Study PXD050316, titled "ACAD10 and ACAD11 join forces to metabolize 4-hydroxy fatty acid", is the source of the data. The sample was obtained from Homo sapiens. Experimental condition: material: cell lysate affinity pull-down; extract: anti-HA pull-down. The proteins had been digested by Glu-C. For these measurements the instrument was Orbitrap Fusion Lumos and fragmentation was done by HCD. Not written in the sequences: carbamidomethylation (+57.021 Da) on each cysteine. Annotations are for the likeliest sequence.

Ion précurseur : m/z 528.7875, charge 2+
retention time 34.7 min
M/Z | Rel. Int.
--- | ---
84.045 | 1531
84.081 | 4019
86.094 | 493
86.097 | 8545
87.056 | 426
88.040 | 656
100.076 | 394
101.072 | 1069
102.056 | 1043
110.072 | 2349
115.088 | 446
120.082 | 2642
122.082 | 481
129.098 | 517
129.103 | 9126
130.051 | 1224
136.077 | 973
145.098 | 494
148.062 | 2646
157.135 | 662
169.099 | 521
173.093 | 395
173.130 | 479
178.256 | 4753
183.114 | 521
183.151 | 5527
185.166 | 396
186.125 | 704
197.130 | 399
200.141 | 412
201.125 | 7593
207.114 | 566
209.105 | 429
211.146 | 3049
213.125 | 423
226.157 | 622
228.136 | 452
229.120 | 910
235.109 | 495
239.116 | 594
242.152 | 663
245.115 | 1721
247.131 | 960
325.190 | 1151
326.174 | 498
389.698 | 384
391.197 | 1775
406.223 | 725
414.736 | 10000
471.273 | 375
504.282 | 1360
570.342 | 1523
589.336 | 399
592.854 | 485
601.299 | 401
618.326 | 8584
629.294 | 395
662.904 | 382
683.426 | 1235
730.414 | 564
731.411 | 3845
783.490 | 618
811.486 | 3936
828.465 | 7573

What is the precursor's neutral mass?
From (m/z − 1.00728) × 2 we get 1055.560 Da.

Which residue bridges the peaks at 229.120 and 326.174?
Peak-to-peak difference 97.054; matches proline (P), residue mass 97.053.

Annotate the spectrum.
148.062 (y1 +E); 391.197 (y3 +SR); 504.282 (y4 +I); 618.326 (y5 +N); 731.411 (y6 +L); 828.465 (y7 +P); 414.736 (y7 2+); 229.120 (b2 +DL); 326.174 (b3 +P); 130.051 (y1-H2O); 601.299 (y5-NH3); 406.223 (y7-NH3 2+); 88.040 (a1); 201.125 (a2); 183.151 (int(LP-CO)); 200.141 (int(LN-CO)); 211.146 (int(LP)); 228.136 (int(LN)); 325.190 (int(PLN)); 471.273 (int(NISR)); 84.045 (imm(E-H2O)); 86.097 (imm(L/I)); 87.056 (imm(N)); 102.056 (imm(E))

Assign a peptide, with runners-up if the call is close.
* DLPLNISRE, probability 0.99

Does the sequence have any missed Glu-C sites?
None were missed.